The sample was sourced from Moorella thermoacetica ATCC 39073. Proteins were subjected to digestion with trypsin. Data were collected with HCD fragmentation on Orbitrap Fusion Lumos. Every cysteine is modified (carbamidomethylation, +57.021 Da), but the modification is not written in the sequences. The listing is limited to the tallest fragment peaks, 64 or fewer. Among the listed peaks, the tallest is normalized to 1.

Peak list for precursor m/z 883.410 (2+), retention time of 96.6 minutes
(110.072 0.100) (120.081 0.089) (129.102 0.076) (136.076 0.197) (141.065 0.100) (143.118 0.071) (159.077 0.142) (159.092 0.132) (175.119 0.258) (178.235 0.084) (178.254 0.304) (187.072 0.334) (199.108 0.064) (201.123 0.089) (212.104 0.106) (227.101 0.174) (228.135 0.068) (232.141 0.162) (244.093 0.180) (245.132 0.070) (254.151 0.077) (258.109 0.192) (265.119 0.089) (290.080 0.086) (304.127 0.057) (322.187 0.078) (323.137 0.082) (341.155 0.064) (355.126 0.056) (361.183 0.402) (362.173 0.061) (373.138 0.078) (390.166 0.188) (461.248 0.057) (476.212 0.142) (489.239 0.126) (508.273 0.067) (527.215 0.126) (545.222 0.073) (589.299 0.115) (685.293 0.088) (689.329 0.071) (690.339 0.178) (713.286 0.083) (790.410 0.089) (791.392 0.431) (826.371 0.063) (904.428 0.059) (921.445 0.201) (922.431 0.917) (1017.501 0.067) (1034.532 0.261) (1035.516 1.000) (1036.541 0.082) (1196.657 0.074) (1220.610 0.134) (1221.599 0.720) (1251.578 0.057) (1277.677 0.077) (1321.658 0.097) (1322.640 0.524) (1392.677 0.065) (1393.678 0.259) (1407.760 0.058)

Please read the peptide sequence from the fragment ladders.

Since the precursor at m/z 883.410 has charge 2+, its neutral mass is 1764.805 Da.

y series from the C-terminal end, starting value H2O + H+ (19.018):
y1 175.119: +156.101 = R
y2 232.141: +57.022 = G
y3 361.183: +129.042 = E
y4 476.212: +115.029 = a gap consistent with D
y5 589.299: +113.087 = L/I
y6 690.339: +101.040 = T
y7 791.392: +101.053 = T
y8 922.431: +131.039 = M
y9 1035.516: +113.085 = L/I
y10 1221.599: +186.083 = W
y11 1322.640: +101.041 = T
y12 1393.678: +71.038 = A
Step from the final y ion to the whole peptide (MH+): 372.13 = unidentified residues

Starting from a proton (1.007), the b series reads from the N-terminus:
b(n) 187.072: +186.065 = possibly W, or A + D, or E + G (order not shown)
b(n) 244.093: +57.021 = G
b(n) 373.138: +129.045 = E
b(n) 545.222: +172.084 = possibly A + T (order not shown)

Sequence with mass gaps: [186.065]GEATWLMTTL[115.029]EGR. I and L are not distinguished.

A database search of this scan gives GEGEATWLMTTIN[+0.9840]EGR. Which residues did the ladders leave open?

GE accounts for the 186.065 gap (calc. 186.064).
N[+0.9840] accounts for the 115.029 gap (calc. 115.027).
Calculated mass 1764.799 Da; observed 1764.805 Da.

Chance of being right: 99%
Fragment ions: 159.077 = a2, 159.092 = immonium W, 175.119 = y1, 187.072 = b2, 232.141 = y2, 244.093 = b3, 245.132 = int LM, 258.109 = int GEA, 355.126 = b4-H2O, 361.183 = y3, 373.138 = b4, 476.212 = y4, 527.215 = b6-H2O, 545.222 = b6, 589.299 = y5, 690.339 = y6, 713.286 = b7-H2O, 791.392 = y7, 826.371 = b8-H2O, 904.428 = y8-H2O, 922.431 = y8, 1017.501 = y9-H2O, 1035.516 = y9, 1221.599 = y10, 1322.640 = y11, 1393.678 = y12